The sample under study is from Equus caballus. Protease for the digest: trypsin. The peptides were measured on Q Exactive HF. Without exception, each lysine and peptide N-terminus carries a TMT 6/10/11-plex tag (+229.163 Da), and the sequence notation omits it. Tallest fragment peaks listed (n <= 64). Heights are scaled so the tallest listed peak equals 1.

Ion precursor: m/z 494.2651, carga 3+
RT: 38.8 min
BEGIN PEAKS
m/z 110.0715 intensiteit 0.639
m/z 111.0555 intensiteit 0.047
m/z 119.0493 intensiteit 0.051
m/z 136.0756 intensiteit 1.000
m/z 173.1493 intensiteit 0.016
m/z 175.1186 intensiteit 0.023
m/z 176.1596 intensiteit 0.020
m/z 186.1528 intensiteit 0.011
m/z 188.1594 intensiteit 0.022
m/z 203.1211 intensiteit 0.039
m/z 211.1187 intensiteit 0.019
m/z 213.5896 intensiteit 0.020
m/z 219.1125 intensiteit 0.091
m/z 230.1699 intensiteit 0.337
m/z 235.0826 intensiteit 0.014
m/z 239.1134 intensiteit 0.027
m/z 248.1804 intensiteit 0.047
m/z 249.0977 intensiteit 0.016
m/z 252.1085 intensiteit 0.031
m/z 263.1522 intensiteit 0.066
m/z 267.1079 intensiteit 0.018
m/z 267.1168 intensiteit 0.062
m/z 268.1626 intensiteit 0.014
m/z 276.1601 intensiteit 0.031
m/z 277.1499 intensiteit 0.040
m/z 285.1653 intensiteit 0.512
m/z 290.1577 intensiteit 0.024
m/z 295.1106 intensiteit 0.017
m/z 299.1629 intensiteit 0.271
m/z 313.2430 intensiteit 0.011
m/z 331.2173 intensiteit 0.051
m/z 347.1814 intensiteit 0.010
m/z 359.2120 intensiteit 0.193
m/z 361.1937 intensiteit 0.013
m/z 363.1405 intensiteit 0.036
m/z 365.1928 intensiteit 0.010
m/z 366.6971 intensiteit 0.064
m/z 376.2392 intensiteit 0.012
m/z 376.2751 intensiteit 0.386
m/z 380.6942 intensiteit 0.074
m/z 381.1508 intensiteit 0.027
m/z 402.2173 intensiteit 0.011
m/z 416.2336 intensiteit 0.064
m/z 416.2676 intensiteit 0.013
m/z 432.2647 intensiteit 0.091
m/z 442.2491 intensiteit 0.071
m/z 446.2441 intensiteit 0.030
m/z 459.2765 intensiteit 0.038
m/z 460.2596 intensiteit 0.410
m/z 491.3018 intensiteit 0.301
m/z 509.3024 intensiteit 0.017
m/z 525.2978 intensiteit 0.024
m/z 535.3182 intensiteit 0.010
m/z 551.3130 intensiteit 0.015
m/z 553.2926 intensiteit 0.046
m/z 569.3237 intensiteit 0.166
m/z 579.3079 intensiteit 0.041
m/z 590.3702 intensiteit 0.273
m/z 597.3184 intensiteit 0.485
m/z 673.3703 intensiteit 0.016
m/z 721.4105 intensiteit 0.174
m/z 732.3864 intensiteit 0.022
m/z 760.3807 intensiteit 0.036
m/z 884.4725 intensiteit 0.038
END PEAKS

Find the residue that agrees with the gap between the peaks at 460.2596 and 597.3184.
The distance between the peaks is 137.0588, which fits the residue mass of histidine (H), 137.0589.

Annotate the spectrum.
{"y1": 376.2751, "y2": 491.3018, "y3": 590.3702, "y4": 721.4105, "y5": 884.4725, "b1": 359.2120, "b2": 460.2596, "b3": 597.3184, "b3 2+": 299.1629, "b4": 760.3807, "b4 2+": 380.6942, "b2-H2O": 442.2491, "b3-H2O": 579.3079, "b3-H2O 2+": 290.1577, "a1": 331.2173, "a2": 432.2647, "a3": 569.3237, "a4": 732.3864, "internal-TH-CO": 211.1187, "internal-TH": 239.1134, "internal-YM-CO": 267.1168, "internal-YM": 295.1106, "H immonium": 110.0715, "Y immonium": 136.0756, "whole tag": 230.1699}

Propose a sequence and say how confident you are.
1) ETHYMVDK [99%]

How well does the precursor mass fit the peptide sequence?
Compared with the calculated m/z (494.2672), the error amounts to -4.2 ppm.

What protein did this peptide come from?
Titin (TTN, A0A5F5PKC5), residues 19047 to 19054.